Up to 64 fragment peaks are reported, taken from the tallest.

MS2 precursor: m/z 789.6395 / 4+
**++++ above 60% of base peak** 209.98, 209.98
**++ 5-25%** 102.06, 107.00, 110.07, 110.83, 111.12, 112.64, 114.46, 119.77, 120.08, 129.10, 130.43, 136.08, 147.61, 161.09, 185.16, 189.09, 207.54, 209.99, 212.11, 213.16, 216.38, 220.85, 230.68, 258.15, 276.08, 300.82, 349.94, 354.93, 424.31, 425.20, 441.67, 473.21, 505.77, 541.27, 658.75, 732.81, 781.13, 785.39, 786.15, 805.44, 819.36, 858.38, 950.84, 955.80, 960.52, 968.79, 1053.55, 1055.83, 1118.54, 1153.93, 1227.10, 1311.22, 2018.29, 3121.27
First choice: STLEEVKEADLILHLIDSSNEDYAGHEK
ID confidence: 0.60
Alternatives: another sequence or form, probability 0.40
Measured neutral mass: 3154.529 Da
Fragment ions: {"imm. E": 102.06, "imm. H": 110.07, "y1-H2O": 129.10, "imm. Y": 136.08, "a2": 161.09, "b2": 189.09, "y2-H2O": 258.15, "y5": 541.27, "y13 2+": 732.81, "precursor-NH3 4+": 785.39, "y7": 819.36, "b17 2+": 960.52}

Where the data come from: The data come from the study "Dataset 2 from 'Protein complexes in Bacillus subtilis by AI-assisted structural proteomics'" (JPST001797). The sample analysed here came from Bacillus subtilis subsp. subtilis str. 168. Whole-cell crosslinking mass spectrometry maps protein-protein interactions in Bacillus subtilis. Cells were crosslinked in suspension with the cleavable crosslinker DSSO, lysed, and this dataset covers the cell debris (insoluble) proteome, digested, enriched and fractionated by strong cation exchange and peptide size exclusion chromatography. Interactions were used to validate AlphaFold-Multimer structural models. Recorded for this sample: strain: 168; material: cell debris (insoluble fraction); treatment: in-cell crosslinking with DSSO; fraction: SCX 13. For digestion, trypsin was used. Instrument of acquisition: Q Exactive HF.